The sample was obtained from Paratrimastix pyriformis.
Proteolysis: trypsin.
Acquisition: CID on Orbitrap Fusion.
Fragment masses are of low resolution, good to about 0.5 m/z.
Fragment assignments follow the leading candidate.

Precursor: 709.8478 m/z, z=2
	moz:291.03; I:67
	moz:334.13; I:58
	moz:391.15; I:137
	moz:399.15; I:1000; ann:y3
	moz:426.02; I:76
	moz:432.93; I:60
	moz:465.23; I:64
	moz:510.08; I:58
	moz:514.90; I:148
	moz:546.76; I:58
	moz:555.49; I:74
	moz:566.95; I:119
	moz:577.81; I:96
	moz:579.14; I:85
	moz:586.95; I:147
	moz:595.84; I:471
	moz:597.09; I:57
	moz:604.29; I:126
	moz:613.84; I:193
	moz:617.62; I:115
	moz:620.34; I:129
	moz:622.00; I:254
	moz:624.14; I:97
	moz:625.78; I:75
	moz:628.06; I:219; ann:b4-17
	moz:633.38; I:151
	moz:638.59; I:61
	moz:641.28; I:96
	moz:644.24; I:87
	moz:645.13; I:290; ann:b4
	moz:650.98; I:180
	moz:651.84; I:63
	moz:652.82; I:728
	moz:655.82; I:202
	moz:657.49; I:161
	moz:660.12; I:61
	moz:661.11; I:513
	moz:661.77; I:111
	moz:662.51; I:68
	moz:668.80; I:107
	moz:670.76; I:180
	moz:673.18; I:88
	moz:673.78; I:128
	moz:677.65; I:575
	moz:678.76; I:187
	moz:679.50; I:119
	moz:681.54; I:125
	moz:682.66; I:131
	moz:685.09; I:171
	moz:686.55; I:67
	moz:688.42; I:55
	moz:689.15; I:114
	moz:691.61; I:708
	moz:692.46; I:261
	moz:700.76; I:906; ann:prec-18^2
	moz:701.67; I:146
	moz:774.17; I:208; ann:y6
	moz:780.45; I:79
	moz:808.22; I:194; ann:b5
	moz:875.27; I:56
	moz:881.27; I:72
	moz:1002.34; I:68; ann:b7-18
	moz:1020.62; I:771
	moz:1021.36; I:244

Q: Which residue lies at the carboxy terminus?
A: Arginine, written R.

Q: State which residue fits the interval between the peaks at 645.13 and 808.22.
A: A gap of 163.09 fits tyrosine (Y), residue mass 163.06.

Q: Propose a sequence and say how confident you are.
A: [TMT6plex]-GTQEYPDHSR
Confidence: 85%

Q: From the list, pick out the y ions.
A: y3 and y6.

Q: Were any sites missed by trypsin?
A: It has none.

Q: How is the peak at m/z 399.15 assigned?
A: m/z 399.15 corresponds to y3, i.e. the last 3 residues (HSR), charge 1+.